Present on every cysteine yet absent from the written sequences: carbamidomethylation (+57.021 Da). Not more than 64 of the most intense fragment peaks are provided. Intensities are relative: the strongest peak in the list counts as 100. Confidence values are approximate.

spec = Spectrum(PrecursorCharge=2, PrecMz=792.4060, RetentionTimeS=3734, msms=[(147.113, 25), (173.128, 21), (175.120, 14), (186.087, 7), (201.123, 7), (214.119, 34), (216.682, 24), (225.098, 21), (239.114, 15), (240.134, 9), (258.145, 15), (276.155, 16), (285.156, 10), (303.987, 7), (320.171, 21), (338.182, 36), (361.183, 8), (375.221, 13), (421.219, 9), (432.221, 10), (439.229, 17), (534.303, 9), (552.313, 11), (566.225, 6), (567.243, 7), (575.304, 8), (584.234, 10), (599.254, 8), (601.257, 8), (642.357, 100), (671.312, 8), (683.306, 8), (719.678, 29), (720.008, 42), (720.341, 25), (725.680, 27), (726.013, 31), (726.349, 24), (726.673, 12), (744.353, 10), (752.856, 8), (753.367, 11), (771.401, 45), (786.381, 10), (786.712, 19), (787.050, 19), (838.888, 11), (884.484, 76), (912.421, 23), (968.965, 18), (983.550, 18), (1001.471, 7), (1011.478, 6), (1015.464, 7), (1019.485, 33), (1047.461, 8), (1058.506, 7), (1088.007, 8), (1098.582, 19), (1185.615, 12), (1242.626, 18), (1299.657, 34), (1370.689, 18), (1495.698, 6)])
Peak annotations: 175.120 [y1 +R] | 361.183 [y3 +AD] | 432.221 [y4 +A] | 642.357 [y6 +PL] | 771.401 [y7 +E] | 884.484 [y8 +L] | 983.550 [y9 +V] | 1098.582 [y10 +D] | 1185.615 [y11 +S] | 1242.626 [y12 +G] | 1299.657 [y13 +G] | 1370.689 [y14 +A] | 214.119 [b2 +VN] | 285.156 [b3 +A] | 601.257 [b7] | 584.234 [b7-17] | 683.306 [b8-17] | 186.087 [int AGG]
Proposed sequence: VNAGGSDVLEPLAADR
Confidence in the match: high
Other candidates: none in contention
PTMs: none; Molecular formula: C66H110N20O25; Calculated mass: 1582.7951 Da; Backbone bonds with an ion: 12 of 15; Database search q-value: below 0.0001; Source protein: Ankyrin repeat and LEM domain-containing protein 2 (ANKLE2, E1BFD1); Protein positions: 776-791; Species: Bos taurus; Measured neutral mass: 1582.797 Da; Residues whose order the peaks leave open: V1-N2, P11-L12, A14-D15

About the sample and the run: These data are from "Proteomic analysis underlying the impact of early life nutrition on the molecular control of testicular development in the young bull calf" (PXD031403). Biological source: Bos taurus. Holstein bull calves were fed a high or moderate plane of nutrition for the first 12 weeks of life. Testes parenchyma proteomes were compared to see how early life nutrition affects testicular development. Conditions of this sample: material: testes parenchyma. The proteins underwent trypsin digestion. Run on Q Exactive, fragmented with HCD.